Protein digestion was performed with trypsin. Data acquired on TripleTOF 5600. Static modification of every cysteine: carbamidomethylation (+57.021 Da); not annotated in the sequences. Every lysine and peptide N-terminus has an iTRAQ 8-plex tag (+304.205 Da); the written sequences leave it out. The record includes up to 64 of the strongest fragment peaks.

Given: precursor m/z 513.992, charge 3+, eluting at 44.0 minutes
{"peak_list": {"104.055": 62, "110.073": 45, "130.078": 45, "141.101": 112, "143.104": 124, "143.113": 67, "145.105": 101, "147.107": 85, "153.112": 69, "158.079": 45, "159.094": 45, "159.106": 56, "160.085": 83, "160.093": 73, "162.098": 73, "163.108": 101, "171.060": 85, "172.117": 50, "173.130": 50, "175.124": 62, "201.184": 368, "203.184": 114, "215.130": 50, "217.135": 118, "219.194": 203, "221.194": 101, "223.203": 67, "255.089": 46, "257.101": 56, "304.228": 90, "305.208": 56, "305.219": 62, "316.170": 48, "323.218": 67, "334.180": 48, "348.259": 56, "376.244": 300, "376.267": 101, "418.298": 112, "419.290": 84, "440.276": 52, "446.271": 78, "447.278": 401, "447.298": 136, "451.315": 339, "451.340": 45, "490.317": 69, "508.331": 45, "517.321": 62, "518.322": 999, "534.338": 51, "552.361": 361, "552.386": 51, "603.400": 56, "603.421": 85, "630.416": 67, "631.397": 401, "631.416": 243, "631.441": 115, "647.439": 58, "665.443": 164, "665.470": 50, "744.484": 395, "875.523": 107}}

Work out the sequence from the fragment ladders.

Neutral precursor mass: 1538.954 Da, from m/z 513.992 at charge 3+.

The y ladder begins at 19.018 (water plus a proton) and is read from the C-terminus:
y1 451.315: +432.297 = K(+304.21)
y2 552.361: +101.046 = T
y3 665.443: +113.082 = L/I
The whole peptide (MH+) lies 874.52 above the last y ion, matching residues not identified by this step

b series (read from the N-terminus; start 1.007, a proton):
b1 376.244: +375.237 = A with the terminal +304.21
b2 447.278: +71.034 = A
b3 518.322: +71.044 = A
b4 631.397: +113.075 = L/I
b5 744.484: +113.087 = L/I
b6 875.523: +131.039 = M
Gap from the last b ion to MH+ - H2O: 646.43 = residues not identified by this step

This spectrum was matched to AAALLMLTK, which has a computed mass of 1538.968 Da. The ladders do not distinguish L from I.

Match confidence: very strong
Interpreted peaks:
| m/z | ion |
|---|---|
| 305.208 | intact tag |
| 376.244 | b1 |
| 419.290 | a2 |
| 447.278 | b2 |
| 451.315 | y1 |
| 490.317 | a3 |
| 518.322 | b3 |
| 552.361 | y2 |
| 631.397 | b4 |
| 647.439 | y3-H2O |
| 665.443 | y3 |
| 744.484 | b5 |
| 875.523 | b6 |